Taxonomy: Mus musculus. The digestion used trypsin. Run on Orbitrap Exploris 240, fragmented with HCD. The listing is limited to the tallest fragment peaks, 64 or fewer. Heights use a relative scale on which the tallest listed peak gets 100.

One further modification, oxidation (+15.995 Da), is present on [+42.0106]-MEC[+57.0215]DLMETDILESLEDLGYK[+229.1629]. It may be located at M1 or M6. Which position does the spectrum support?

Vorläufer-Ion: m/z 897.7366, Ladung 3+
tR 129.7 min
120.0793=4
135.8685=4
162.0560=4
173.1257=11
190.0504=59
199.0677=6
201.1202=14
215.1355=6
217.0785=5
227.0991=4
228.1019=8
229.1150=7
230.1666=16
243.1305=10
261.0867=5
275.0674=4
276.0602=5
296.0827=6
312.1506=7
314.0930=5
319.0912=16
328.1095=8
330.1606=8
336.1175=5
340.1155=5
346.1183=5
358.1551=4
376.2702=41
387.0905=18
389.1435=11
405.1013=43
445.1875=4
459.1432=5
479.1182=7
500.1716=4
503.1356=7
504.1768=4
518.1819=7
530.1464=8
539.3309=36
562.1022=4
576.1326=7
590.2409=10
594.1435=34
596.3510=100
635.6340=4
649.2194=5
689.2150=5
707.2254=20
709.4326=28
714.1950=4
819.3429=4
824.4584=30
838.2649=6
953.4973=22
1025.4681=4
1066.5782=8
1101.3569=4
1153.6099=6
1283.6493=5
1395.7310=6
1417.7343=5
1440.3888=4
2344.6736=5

There is a fit between b1 at 190.0504, b4 at 594.1435 and b5 at 707.2254 and M1, and none between b1 at 190.0504, b4 at 594.1435 and b5 at 707.2254 and M6. Position of the modification: M1. Written out: [+42.0106]-M[+15.9949]EC[+57.0215]DLMETDILESLEDLGYK[+229.1629].

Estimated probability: 0.99
What each peak is:
162.0560,a1
173.1257,int(SL-CO)
190.0504,b1
199.0677,int(TD-H2O)
201.1202,int(SL)
215.1355,int(LE-CO)
217.0785,int(TD)
229.1150,int(DL)
230.1666,cleaved tag
243.1305,int(LE)
261.0867,int(ME)
276.0602,int(C[+57.0215]D)
312.1506,int(TDI-H2O)
319.0912,b2
328.1095,int(ETD-H2O)
330.1606,int(TDI)
346.1183,int(ETD)
358.1551,int(LED)
376.2702,y1
387.0905,int(EC[+57.0215]D-H2O)
389.1435,int(C[+57.0215]DL)
405.1013,int(EC[+57.0215]D)
445.1875,int(SLED)
479.1182,b3
518.1819,int(EC[+57.0215]DL)
530.1464,b4-CH4SO
539.3309,y2
576.1326,b4-H2O
594.1435,b4
596.3510,y3
689.2150,b5-H2O
707.2254,b5
709.4326,y4
824.4584,y5
838.2649,b6
953.4973,y6
1066.5782,y7
1153.6099,y8
1395.7310,y10